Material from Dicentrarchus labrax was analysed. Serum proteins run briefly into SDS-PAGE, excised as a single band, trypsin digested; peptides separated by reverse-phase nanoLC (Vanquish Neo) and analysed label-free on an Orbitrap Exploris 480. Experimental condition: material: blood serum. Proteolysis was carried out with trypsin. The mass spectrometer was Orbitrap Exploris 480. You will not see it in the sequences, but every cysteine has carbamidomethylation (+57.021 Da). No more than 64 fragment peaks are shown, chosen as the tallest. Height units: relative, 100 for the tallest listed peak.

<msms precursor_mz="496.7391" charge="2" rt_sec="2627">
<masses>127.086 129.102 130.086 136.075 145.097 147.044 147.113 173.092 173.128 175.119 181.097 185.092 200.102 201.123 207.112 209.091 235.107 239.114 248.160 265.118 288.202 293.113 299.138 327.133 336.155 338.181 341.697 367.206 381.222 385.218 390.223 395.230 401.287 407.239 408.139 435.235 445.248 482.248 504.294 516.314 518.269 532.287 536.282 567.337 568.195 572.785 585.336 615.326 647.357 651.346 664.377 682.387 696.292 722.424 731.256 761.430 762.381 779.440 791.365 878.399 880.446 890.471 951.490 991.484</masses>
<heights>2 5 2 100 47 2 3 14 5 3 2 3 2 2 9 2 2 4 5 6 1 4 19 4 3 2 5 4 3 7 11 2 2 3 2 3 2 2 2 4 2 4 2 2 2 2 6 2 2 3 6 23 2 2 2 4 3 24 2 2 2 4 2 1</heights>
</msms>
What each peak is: 175.119 -> y_1 +R, 288.202 -> y_2 +I, 401.287 -> y_3 +I, 516.314 -> y_4 +D, 647.357 -> y_5 +M, 762.381 -> y_6 +D
Best candidate: ETDMDIIR (fairly high, 90%)
Mods: none
Elemental formula: C40H69N11O16S
Precursor error: -0.8 ppm
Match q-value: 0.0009
Protein: Serpin peptidase inhibitor, clade G (C1 inhibitor), member 1 (serping1, A0A8C4IUI1)
Species: Dicentrarchus labrax
Observed mass: 991.464 Da
Residues the ladder does not order: E1-T2